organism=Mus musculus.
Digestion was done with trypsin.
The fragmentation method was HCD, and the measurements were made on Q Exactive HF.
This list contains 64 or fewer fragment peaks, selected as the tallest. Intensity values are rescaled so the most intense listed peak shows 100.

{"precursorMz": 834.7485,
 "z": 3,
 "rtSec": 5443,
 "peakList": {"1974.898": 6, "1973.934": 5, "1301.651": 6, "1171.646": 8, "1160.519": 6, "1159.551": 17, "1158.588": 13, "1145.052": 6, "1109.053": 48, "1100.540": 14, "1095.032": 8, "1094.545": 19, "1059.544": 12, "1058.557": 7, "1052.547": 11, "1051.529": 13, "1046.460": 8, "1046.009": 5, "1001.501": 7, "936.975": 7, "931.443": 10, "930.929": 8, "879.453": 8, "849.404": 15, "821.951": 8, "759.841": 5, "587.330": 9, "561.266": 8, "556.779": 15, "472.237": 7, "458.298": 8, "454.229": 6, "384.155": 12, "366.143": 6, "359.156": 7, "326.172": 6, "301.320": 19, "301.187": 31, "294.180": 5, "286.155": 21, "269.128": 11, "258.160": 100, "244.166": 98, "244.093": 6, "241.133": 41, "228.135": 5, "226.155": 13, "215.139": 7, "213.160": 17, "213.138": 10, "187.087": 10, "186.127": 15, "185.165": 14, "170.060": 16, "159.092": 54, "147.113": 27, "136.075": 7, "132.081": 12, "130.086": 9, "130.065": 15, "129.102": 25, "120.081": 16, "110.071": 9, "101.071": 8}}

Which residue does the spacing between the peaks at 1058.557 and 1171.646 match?
A gap of 113.089 fits leucine or isoleucine (L/I), residue mass 113.084.

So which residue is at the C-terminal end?
That is lysine (K).

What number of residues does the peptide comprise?
Residues: 21.

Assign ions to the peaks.
147.11 is y1 +K, 244.17 is y2 +P, 458.30 is y4 +TI, 587.33 is y5 +E, 1058.56 is y9, 1171.65 is y10 +L, 821.95 is y14^2, 879.45 is y15^2 +D, 936.98 is y16^2 +D, 1051.53 is y18^2 +TQ, 1109.05 is y19^2 +D, 1158.59 is y20^2 +V, 286.16 is b2 +WV, 129.10 is y1-H2O, 130.09 is y1-NH3, 226.16 is y2-H2O, 1100.54 is y19-NH3^2, 258.16 is a2, 215.14 is int. LT, 244.09 is int. QD, 359.16 is int. TEQ, 472.24 is int. LTEQ, 101.07 is Q immonium, 159.09 is W immonium

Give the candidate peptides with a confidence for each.
WVDTQDDDRSILTEQLETIPK, probability 99%